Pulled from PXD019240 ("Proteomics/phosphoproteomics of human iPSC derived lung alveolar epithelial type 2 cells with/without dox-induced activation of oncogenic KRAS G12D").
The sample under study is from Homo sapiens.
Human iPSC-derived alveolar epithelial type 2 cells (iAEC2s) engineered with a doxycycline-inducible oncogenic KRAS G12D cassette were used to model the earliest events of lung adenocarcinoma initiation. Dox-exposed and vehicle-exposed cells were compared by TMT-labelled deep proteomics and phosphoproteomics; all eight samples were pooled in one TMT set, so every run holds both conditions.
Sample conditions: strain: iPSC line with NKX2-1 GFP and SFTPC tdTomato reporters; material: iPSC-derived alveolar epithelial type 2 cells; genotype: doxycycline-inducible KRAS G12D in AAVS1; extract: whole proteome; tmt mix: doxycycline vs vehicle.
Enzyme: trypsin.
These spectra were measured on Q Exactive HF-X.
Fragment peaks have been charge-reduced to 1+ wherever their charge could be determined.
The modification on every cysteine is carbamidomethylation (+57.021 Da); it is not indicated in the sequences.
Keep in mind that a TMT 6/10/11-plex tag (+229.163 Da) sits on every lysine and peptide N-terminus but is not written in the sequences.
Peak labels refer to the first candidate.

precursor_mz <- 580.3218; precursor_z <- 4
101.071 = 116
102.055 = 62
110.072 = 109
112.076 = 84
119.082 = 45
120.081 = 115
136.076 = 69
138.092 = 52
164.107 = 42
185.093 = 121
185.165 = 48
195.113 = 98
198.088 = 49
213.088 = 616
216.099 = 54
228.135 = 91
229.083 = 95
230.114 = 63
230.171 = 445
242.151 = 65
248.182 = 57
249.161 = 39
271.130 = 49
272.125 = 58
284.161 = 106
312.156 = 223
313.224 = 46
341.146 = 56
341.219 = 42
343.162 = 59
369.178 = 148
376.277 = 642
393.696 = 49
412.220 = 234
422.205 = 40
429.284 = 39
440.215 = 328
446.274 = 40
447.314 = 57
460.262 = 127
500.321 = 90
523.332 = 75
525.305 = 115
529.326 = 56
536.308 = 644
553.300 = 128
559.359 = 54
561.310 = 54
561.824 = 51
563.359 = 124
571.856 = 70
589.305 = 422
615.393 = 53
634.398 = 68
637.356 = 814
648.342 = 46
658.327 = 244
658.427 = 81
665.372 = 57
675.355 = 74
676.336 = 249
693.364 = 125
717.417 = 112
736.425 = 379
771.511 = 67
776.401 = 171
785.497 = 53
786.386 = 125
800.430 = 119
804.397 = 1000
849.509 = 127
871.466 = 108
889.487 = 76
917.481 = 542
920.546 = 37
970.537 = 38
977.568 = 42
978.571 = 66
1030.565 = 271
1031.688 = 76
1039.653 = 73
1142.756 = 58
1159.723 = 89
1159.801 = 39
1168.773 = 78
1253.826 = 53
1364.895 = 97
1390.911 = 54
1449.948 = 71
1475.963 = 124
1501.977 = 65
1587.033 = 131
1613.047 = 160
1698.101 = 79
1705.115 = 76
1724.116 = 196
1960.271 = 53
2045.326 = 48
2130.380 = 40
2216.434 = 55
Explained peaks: imm Q (101.071) | imm E (102.055) | internal PD-CO (185.093) | internal SQ-H2O (198.088) | internal PD (213.088) | internal SQ (216.099) | internal VGA (228.135) | intact tag (230.171) | internal QL (242.151) | internal DVG (272.125) | internal PDV (312.156) | internal VGAI (341.219) | internal DVGA (343.162) | internal PDVG (369.178) | y1 (376.277) | internal PDVGA (440.215) | b2 (460.262) | y2 (536.308) | internal PDVGAI (553.300) | a3 (561.310) | b3 (589.305) | y3 (637.356) | a4 (648.342) | b4-H2O (658.327) | b4 (676.336) | y4 (736.425) | a5 (776.401) | b5-H2O (786.386) | b5 (804.397) | y5 (849.509) | a6 (889.487) | b6 (917.481) | y6 (920.546) | y7 (977.568) | b7 (1030.565)
Candidate: ETESQLLPDVGAIVTCK 99%
Mass error: -1.0 ppm
Bonds covered: 13 of 16
Taxon: Homo sapiens
Precursor neutral mass: 2317.258 Da
Order not fixed by the main ion series: E1-T2, P8-V10